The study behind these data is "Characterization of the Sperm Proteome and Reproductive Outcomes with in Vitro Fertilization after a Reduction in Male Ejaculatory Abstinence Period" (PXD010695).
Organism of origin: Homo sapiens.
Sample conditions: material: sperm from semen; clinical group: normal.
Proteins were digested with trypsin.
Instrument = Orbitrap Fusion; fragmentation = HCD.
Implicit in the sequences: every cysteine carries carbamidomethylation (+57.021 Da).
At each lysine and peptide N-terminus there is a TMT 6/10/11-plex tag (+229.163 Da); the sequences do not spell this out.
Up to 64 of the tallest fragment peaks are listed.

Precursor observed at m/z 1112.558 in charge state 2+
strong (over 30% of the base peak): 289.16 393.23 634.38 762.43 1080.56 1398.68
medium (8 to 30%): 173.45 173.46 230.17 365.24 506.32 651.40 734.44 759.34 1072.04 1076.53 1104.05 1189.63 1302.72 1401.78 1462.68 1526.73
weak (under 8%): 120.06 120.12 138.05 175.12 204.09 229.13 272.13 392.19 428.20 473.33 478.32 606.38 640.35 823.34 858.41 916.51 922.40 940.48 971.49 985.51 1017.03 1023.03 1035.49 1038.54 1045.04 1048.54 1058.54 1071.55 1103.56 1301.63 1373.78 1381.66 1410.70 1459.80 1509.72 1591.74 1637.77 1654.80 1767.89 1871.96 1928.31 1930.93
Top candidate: YLQQPGCLLVGTNM(+15.99)DNR [99%]
Mods: oxidation on M14; Calculated mass: 2223.0979 Da; Share of listed intensity explained: 80%; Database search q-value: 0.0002
Annotation:
- y1+, 175.12
- intact tag, 230.17
- y2-NH3+, 272.13
- y2+, 289.16
- a1+, 365.24
- b1+, 393.23
- int(PGCL), 428.20
- a2+, 478.32
- b2+, 506.32
- a3+, 606.38
- b3+, 634.38
- int(PGCLLV), 640.35
- a4+, 734.44
- y7-CH4SO+, 759.34
- b4+, 762.43
- y7+, 823.34
- y8-CH4SO+, 858.41
- b6+, 916.51
- y8+, 922.40
- y9-CH4SO+, 971.49
- y9+, 1035.49
- a7+, 1048.54
- b7+, 1076.53
- precursor-CH4SO++, 1080.56
- precursor-H2O++, 1103.56
- precursor-NH3++, 1104.05
- b8+, 1189.63
- y12-CH4SO+, 1301.63
- b9+, 1302.72
- a10+, 1373.78
- y13-CH4SO+, 1398.68
- b10+, 1401.78
- y13+, 1462.68
- y14-CH4SO+, 1526.73
- y15-CH4SO+, 1654.80
- b15-CH4SO+, 1871.96